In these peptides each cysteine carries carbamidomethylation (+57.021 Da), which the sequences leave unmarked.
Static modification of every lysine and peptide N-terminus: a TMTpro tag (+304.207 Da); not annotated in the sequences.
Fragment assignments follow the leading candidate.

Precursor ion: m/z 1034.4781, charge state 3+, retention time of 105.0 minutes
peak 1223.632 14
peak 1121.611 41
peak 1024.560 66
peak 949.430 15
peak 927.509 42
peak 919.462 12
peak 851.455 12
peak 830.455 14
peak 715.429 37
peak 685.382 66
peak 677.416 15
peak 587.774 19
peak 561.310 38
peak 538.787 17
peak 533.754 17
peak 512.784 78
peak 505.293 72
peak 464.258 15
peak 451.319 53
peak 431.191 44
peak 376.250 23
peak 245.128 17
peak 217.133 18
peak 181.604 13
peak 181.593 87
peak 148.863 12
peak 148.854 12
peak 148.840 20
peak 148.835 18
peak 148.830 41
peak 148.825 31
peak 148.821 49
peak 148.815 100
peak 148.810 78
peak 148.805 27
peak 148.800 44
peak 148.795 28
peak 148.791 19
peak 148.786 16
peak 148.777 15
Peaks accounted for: 217.13 = int(FP-CO), 245.13 = int(FP), 376.25 = b1, 431.19 = int(PFAD), 451.32 = y1, 464.26 = y5^2, 505.29 = b2, 512.78 = y6^2, 561.31 = y7^2, 685.38 = b4-H3PO4, 715.43 = y3, 830.46 = y4, 927.51 = y5, 949.43 = b6-H3PO4, 1024.56 = y6, 1121.61 = y7
Top candidate: AEPT[Phospho]PS[Phospho]PQFPFADMPPPDTYK (99%)
Modifications: phosphorylation on T4 and phosphorylation on S6; Formula: C124[13C]14H205N25[15N]4O45P2S; Calculated monoisotopic mass: 3100.4191 Da; Error: -2.1 ppm; Matched intensity: 47%; From protein: Titin (Ttn, A2ASS6); Protein's organism: Mus musculus; Measured neutral mass: 3100.412 Da; Order not shown by the fragments: P3-M14, T19-Y20

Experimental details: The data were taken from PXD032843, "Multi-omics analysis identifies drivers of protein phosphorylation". Derived from Mus musculus. Conditions of this sample: strain: Collaborative Cross strains (mixed in multiplex); material: heart; treatment: fasted 6 hours; extract: Fe-NTA phosphopeptide enrichment; multiplexed samples: male and female mice of 58 Collaborative Cross strains plus pooled reference. Digestion: trypsin. How were the ions fragmented? By HCD.